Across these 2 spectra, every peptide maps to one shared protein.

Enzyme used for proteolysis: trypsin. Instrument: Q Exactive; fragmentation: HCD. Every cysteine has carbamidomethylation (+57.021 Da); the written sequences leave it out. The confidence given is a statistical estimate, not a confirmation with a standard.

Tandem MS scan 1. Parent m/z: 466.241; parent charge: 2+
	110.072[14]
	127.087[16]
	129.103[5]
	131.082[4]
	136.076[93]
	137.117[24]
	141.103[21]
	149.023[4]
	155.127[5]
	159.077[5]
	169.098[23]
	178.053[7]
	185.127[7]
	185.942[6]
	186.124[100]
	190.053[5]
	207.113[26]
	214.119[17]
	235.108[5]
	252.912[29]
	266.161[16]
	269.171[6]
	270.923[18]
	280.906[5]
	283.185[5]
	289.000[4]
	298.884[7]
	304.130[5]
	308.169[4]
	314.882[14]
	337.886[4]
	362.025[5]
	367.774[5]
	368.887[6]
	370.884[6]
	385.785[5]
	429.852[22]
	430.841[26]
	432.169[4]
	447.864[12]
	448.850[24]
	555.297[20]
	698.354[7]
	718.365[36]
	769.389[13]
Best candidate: NVYSANQK[+8.0142]
Certainty: 98%
Fragment assignments: {"internal SA-CO": 131.082, "Imm-Y": 136.076, "y1-H2O": 137.117, "y1": 155.127, "internal SA": 159.077, "a2": 186.124, "b2": 214.119, "y2-NH3": 266.161, "y2": 283.185, "y5": 555.297, "y6": 718.365}

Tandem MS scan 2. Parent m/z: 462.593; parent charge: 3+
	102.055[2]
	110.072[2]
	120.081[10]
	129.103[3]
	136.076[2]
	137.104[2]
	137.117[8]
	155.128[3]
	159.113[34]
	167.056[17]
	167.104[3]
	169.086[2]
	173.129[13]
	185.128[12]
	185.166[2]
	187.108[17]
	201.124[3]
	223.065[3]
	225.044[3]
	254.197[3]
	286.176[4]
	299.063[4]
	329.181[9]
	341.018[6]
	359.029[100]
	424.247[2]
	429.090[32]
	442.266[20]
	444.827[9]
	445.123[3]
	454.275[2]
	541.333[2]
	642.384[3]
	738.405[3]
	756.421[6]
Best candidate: SVVSGSINTVLGSR[+10.0083]
Certainty: 99%
Fragment assignments: {"a2": 159.113, "y1": 185.128, "b2": 187.108, "b3": 286.176, "y3": 329.181, "y4": 442.266, "y5": 541.333, "y6": 642.384, "y7-H2O": 738.405, "y7": 756.421}

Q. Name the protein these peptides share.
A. Perilipin-2 (PLIN2, Q99541, Homo sapiens).

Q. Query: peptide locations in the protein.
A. SVVSGSINTVLGSR (154-167), NVYSANQK (266-273).

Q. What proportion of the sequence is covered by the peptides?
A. 5% (22 of 437 residues).